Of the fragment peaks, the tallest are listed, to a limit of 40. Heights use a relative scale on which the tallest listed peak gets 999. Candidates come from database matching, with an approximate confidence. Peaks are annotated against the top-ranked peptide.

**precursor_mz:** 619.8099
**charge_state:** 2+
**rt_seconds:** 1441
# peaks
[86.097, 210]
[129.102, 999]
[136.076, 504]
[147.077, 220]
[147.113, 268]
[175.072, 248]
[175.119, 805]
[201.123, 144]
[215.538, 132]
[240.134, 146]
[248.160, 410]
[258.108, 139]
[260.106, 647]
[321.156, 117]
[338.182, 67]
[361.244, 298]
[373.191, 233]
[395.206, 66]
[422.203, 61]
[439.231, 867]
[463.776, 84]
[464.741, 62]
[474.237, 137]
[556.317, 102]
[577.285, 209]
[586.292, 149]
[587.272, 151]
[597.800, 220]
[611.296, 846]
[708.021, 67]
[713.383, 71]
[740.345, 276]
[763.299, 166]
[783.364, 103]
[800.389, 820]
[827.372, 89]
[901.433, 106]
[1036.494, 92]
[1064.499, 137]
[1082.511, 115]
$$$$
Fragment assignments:
175.119 → y1+
338.182 → y2+
439.231 → y3+
1082.511 → y9+
586.292 → b5+
800.389 → b7+
901.433 → b8+
1064.499 → b9+
321.156 → y2-NH3+
422.203 → y3-NH3+
783.364 → b7-NH3+
611.296 → precursor-NH3++
258.108 → int. QE
136.076 → imm. Y
Likeliest peptide: RTAQEVDTYR 99%
PTMs: none
Formula: C51H83N17O19
Theoretical neutral mass: 1237.6051 Da
Mass error: +0.1 ppm
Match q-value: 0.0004
Precursor neutral mass: 1237.605 Da
Stretches of unproven order: T2-E5, V6-D7

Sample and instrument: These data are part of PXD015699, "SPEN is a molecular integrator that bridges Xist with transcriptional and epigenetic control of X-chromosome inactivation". The sample was prepared from Mus musculus. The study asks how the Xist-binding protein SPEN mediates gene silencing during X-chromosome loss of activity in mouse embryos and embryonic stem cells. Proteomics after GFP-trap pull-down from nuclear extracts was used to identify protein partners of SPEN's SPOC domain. Experimental condition: material: nuclear extract; extract: GFP-trap immunoprecipitate. The proteins were cleaved with trypsin. Peptides were fragmented with HCD and the spectra were recorded on Q Exactive HF-X.